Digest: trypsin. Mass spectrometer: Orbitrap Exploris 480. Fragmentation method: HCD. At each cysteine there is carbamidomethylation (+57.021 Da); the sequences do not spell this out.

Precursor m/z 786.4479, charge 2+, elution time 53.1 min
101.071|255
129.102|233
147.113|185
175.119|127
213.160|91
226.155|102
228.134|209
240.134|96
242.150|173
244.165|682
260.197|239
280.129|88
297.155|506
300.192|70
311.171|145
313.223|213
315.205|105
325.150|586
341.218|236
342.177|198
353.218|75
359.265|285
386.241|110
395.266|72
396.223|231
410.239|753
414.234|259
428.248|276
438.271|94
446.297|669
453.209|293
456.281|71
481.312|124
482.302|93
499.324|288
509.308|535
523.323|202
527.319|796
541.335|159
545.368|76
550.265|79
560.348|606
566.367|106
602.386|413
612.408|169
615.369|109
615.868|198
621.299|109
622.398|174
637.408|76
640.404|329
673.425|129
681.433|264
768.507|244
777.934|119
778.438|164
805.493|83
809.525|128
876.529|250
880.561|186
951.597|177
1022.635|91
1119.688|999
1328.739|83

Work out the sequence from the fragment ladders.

The neutral mass of the precursor (m/z 786.4479, 2+) is 1570.881 Da.

y series, C-terminal residue first, counted from water plus a proton (19.018):
y1 147.113: +128.095 = K
y2 244.165: +97.052 = P
y3 315.205: +71.040 = A
y4 386.241: +71.036 = A
y ion 681.433: +295.192 = a gap, not read here
y ion 809.525: +128.092 = K
y ion 880.561: +71.036 = A
y ion 951.597: +71.036 = A
y ion 1022.635: +71.038 = A
y ion 1119.688: +97.053 = P
Last y -> MH+ (whole peptide): 452.20 = a gap, not read here

Beginning at a proton (1.007), read the b ions from the N-terminus:
b ion 325.150: +324.143 = a gap, not read here
b ion 453.209: +128.059 = Q
b ion 550.265: +97.056 = P
b ion 621.299: +71.034 = A
b ion 1328.739: +707.440 = a gap, not read here
Subtracting water and the last b ion from MH+: 225.14 = a gap that fits K + P (order open)

Combined: [324.143 Da]QPAAAK[295.192 Da]AAPK. These steps give only the mass of each gap.

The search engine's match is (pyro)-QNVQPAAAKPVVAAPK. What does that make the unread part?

324.143: (pyro)-QNV, 324.143 by calculation
295.192: PVV, 295.190 by calculation
Whole peptide: calculated 1570.883 Da, measured 1570.881.

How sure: 0.99
Fragment annotation: y12 1119.688 | y2 244.165 | y12++ 560.348 | b3 325.150 | a3 297.155 | b4 453.209 | y7 681.433 | Imm-Q 101.071 | int. VVAA 341.218 | y1-H2O 129.102 | int. VQPA 396.223 | y13-NH3++ 615.868 | int. NVQ 342.177 | y9 880.561 | y1 147.113 | y10 951.597 | int. VAA 242.150 | prec-NH3++ M+1 778.438 | int. PAAA 311.171 | y8 809.525 | prec-NH3++ 777.934 | y4 386.241 | b6 621.299 | y3 315.205 | y2-H2O 226.155 | int. PAA 240.134 | int. PVVAA 438.271 | y11 1022.635 | b14 1328.739 | b5 550.265